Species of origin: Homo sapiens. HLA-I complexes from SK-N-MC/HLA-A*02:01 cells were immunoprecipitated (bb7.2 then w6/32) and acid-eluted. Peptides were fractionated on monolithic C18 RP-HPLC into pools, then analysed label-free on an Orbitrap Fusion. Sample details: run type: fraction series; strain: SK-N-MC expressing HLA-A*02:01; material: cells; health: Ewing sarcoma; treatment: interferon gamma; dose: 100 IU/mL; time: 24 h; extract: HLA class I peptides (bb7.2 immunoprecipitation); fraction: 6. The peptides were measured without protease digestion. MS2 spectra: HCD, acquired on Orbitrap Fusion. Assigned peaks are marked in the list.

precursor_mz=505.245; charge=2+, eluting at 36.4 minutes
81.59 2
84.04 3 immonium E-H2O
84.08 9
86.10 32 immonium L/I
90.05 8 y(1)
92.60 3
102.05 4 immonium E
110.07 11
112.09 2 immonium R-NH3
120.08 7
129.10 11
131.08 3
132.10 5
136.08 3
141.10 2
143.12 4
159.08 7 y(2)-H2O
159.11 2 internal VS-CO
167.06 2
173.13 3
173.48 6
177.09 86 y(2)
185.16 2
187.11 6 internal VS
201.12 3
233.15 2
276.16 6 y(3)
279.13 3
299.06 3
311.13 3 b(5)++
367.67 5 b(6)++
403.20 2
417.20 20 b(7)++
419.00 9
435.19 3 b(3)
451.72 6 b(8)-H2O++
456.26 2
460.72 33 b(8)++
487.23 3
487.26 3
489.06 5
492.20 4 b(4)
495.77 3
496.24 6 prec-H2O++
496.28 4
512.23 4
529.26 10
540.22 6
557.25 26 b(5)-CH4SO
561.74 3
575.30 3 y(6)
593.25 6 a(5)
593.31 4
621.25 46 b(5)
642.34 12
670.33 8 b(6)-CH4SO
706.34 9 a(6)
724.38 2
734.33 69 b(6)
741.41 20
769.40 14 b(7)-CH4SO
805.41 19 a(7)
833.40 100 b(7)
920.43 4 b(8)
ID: RM[Oxidation]MGEIVSA 55% or RMM[Oxidation]GEIVSA 45%
The fragments leave the site open.
From protein: Cyclin-F (CCNF, P41002)
Protein positions: 392-400
Neutral mass: 1008.475 Da